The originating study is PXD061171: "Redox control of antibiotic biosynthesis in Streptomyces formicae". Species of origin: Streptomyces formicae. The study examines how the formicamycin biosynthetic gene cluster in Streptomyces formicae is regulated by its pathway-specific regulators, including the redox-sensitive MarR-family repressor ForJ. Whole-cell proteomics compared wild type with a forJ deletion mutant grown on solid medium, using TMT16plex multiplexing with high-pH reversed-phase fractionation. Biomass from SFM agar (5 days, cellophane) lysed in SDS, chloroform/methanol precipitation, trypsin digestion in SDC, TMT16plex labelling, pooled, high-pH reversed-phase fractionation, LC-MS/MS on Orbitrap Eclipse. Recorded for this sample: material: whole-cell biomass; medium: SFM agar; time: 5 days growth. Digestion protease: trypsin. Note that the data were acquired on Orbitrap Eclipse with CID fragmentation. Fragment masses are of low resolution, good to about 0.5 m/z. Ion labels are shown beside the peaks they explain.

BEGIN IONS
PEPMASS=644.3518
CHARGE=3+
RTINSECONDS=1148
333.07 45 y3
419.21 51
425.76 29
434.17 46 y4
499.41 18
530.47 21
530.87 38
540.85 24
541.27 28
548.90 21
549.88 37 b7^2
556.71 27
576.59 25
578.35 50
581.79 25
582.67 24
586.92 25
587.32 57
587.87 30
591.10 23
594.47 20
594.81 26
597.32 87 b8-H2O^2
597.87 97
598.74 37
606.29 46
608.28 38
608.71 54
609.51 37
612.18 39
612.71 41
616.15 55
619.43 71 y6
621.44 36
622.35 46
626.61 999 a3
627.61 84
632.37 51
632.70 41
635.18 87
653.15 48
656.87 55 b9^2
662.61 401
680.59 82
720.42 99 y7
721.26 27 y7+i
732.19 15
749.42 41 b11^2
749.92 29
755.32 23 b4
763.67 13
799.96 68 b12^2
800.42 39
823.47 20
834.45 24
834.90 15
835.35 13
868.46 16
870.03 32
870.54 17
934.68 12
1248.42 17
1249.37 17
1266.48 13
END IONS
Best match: [TMTpro]-TFTTIETITNATSAR
Probability correct: 0.99
Mods: a TMTpro tag on the N-terminus
Monoisotopic mass: 1930.0332 Da
Matched intensity: 42%
Precursor neutral mass: 1930.034 Da
Residues the ladder does not order: T1-T4, I5-T7, N10-A11, S13-R15